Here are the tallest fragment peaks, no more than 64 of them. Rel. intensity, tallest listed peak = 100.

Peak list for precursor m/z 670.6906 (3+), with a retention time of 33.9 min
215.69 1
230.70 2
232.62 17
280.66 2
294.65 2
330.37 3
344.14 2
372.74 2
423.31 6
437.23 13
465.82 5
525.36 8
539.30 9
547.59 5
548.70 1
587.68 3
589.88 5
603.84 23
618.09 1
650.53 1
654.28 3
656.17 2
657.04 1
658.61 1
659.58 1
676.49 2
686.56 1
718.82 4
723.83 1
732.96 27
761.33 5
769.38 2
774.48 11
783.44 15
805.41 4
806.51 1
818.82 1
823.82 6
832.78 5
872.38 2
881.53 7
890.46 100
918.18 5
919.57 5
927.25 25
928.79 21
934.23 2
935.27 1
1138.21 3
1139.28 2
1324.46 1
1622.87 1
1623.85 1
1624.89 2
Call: (+229.16)-K(+229.16)VGEGFEEETVDGR [firm, 99%]
Calculated monoisotopic mass: 2009.0471 Da
Species: Homo sapiens
Precursor neutral mass: 2009.050 Da
Specificity: one end was not made by the enzyme
Residues the ladder does not order: V2-G3, G5-F6, T10-V11, G13-R14
Annotation:
232.62	y2 +GR
547.59	y5 +TVD
805.41	y7 +EE
587.68	b1 +(+229.16)-K(+229.16)
294.65	b1++
372.74	b3++ +VG
437.23	b4++ +E
539.30	b6++ +GF
603.84	b7++ +E
832.78	b11++
890.46	b12++ +D
330.37	y3-NH3
823.82	b11-H2O++
548.70	y5 isotope
806.51	y7 isotope

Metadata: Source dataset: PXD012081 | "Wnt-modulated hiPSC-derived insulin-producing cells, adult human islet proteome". The sample derives from Homo sapiens. The sample: run type: fraction series; material: hiPSC-derived pancreatic endocrine cells and adult pancreatic islets (mixed in TMT pool); extract: basic pH reversed-phase peptide fraction. The proteins were cleaved with trypsin. MS2 spectra: CID, acquired on Orbitrap Fusion. Fragment tolerance: 0.5 m/z.